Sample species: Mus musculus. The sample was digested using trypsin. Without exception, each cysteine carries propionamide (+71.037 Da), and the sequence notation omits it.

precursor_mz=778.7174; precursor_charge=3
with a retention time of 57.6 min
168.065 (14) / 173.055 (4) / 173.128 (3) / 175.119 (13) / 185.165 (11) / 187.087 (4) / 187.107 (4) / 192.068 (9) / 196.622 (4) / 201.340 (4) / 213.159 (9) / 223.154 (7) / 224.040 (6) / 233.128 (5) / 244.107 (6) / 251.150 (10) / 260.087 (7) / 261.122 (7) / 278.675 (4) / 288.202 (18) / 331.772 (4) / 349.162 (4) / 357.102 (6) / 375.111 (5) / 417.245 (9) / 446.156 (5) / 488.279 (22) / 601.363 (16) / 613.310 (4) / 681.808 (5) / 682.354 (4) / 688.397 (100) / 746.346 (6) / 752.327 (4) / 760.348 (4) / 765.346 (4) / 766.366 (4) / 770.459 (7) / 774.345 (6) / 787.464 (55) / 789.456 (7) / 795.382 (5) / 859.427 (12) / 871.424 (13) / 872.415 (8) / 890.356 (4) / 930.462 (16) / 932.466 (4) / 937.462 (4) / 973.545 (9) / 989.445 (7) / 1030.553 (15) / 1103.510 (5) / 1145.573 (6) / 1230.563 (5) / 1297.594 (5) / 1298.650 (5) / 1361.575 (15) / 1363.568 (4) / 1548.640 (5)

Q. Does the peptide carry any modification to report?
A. Yes, modified as follows: oxidation on M5.

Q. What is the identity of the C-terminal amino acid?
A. Arginine (R)

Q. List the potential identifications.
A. IVDRM[Oxidation]DLAGDSDGWVSLAELR - 0.99

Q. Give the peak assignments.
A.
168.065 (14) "unassigned" / 173.055 (4) "internal GD" / 173.128 (3) "unassigned" / 175.119 (13) "y_1" / 185.165 (11) "a_2" / 187.087 (4) "unassigned" / 187.107 (4) "internal VS" / 192.068 (9) "unassigned" / 196.622 (4) "unassigned" / 201.340 (4) "unassigned" / 213.159 (9) "b_2" / 223.154 (7) "unassigned" / 224.040 (6) "unassigned" / 233.128 (5) "unassigned" / 244.107 (6) "internal GW" / 251.150 (10) "unassigned" / 260.087 (7) "internal GDS" / 261.122 (7) "unassigned" / 278.675 (4) "unassigned" / 288.202 (18) "y_2" / 331.772 (4) "unassigned" / 349.162 (4) "unassigned" / 357.102 (6) "unassigned" / 375.111 (5) "internal GDSD" / 417.245 (9) "y_3" / 446.156 (5) "unassigned" / 488.279 (22) "y_4" / 601.363 (16) "y_5" / 613.310 (4) "b_5-18" / 681.808 (5) "unassigned" / 682.354 (4) "unassigned" / 688.397 (100) "y_6" / 746.346 (6) "b_6" / 752.327 (4) "unassigned" / 760.348 (4) "unassigned" / 765.346 (4) "b_14-18^2+" / 766.366 (4) "unassigned" / 770.459 (7) "unassigned" / 774.345 (6) "b_14^2+" / 787.464 (55) "y_7" / 789.456 (7) "unassigned" / 795.382 (5) "unassigned" / 859.427 (12) "b_7" / 871.424 (13) "unassigned" / 872.415 (8) "unassigned" / 890.356 (4) "unassigned" / 930.462 (16) "b_8" / 932.466 (4) "unassigned" / 937.462 (4) "unassigned" / 973.545 (9) "y_8" / 989.445 (7) "unassigned" / 1030.553 (15) "y_9" / 1103.510 (5) "unassigned" / 1145.573 (6) "y_10" / 1230.563 (5) "unassigned" / 1297.594 (5) "b_13-64" / 1298.650 (5) "unassigned" / 1361.575 (15) "b_13" / 1363.568 (4) "unassigned" / 1548.640 (5) "unassigned"

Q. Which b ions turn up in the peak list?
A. b2, b6, b7, b8, b13 and b14.

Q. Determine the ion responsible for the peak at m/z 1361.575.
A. m/z 1361.575 is due to b_13, that is, the first 13 residues (IVDRMDLAGDSDG), charge 1+.

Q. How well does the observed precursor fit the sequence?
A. Computed m/z 778.7180, giving -0.8 ppm error.

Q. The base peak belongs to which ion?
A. For m/z 688.397, the assignment is y_6: the last 6 residues (SLAELR), charge 1+.